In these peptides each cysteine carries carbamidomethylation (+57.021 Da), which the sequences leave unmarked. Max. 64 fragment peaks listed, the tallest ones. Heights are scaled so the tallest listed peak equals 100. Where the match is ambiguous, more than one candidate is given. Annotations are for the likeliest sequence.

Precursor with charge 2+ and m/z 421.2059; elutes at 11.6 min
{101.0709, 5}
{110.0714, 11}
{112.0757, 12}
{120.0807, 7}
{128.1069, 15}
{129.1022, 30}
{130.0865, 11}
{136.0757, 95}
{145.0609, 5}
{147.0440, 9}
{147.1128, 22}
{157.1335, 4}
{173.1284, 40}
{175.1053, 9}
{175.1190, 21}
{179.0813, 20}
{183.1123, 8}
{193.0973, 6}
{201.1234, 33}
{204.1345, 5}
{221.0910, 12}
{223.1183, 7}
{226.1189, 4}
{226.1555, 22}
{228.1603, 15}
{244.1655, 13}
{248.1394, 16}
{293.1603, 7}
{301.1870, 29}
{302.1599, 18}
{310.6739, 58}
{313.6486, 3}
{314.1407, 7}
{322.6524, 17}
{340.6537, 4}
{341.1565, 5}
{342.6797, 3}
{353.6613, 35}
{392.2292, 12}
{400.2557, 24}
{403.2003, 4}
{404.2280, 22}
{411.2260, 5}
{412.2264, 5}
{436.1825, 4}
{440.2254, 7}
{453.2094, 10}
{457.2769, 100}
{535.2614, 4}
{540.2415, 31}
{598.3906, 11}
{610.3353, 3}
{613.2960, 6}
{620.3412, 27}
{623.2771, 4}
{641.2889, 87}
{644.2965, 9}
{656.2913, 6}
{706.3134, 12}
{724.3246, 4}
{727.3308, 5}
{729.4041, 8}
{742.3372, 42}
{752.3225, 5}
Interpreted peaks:
136.0757	immonium Y
641.2889	y5
742.3372	y6
173.1284	a2
201.1234	b2
540.2415	y4
175.1190	y1
453.2094	y3
183.1123	b2-18
436.1825	y3-17
724.3246	y6-18
623.2771	y5-18
Peptide: VTTSYDR (prob. 99%)
Modified residues: none; Formula: C35H56N10O14; Monoisotopic mass: 840.3977 Da; Precursor mass error: -0.6 ppm; Protein match: Fibronectin type-II domain-containing protein (A0A3Q2I719); Organism: Equus caballus; Specificity: one end was not made by the enzyme; Residues whose order the peaks leave open: Y5-D6

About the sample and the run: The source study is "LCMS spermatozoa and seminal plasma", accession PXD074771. Source species: Equus caballus. Sample conditions: material: spermatozoa (semen pellet). The protease here was trypsin. Acquired on Q Exactive HF with HCD.